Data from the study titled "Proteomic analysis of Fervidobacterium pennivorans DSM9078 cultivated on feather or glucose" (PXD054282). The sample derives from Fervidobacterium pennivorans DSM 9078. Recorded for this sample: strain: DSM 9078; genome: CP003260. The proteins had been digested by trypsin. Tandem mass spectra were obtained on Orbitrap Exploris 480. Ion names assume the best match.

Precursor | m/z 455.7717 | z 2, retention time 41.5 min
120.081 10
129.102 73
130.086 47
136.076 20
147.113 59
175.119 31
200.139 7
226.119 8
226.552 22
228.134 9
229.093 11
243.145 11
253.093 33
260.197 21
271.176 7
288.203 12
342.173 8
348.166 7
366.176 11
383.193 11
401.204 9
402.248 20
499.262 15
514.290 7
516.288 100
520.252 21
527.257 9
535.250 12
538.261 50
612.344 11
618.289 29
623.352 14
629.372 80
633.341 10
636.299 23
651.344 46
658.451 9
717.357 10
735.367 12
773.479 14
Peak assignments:
ion	m/z
y1-H2O	129.102
y1-NH3	130.086
y1	147.113
b2	253.093
y2	260.197
b3-H2O	348.166
b3	366.176
internal-DLTA	401.204
b5-H2O	520.252
b5	538.261
a6	623.352
b6-H2O	633.341
b6	651.344
y6	658.451
y7	773.479
Sequence: HDLTALIK
Certainty: confident
Formula: C41H71N11O12
Error: +0.5 ppm
Intensity explained: 46%
Likely interfering peptide: KNYETVLNNIR (3+), giving y1 175.119, b2 243.145, y2 288.203, y3 402.248, y4 516.288, b4 535.250, y5 629.372, b5 636.299, b6 735.367